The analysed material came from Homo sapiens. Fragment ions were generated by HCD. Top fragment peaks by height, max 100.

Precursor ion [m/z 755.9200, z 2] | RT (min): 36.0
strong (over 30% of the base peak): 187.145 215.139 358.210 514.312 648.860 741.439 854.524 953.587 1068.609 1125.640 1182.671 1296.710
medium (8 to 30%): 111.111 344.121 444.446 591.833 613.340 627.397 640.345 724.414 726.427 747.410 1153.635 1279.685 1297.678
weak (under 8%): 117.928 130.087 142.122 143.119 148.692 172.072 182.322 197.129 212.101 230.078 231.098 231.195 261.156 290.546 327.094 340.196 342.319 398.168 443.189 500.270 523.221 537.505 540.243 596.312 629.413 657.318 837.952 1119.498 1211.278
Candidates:
#1 TLNGGDVINLRPNK (0.99)
Modified residues: none | Elemental formula: C64H111N21O21 | Bonds covered: 11 of 13 | Source protein: Ras-related protein Rab-23 (RAB23, Q9ULC3) | Species: Homo sapiens | Residues the ladder does not order: T1-L2, N13-K14
Fragment matches: {"y1-NH3+": 130.087, "internal NG": 172.072, "a2+": 187.145, "b2-H2O+": 197.129, "b2+": 215.139, "internal GGD": 230.078, "y2+": 261.156, "y3-H2O+": 340.196, "internal NGGD": 344.121, "y3+": 358.210, "y4+": 514.312, "b6-H2O+": 540.243, "y11++": 591.833, "y5+": 627.397, "y12-NH3++": 640.345, "y12++": 648.860, "b7+": 657.318, "y6-NH3+": 724.414, "y6+": 741.439, "precursor-NH3++": 747.410, "y7+": 854.524, "y8+": 953.587, "y9+": 1068.609, "y10+": 1125.640, "b11+": 1153.635, "y11+": 1182.671, "y12-NH3+": 1279.685, "y12+": 1296.710}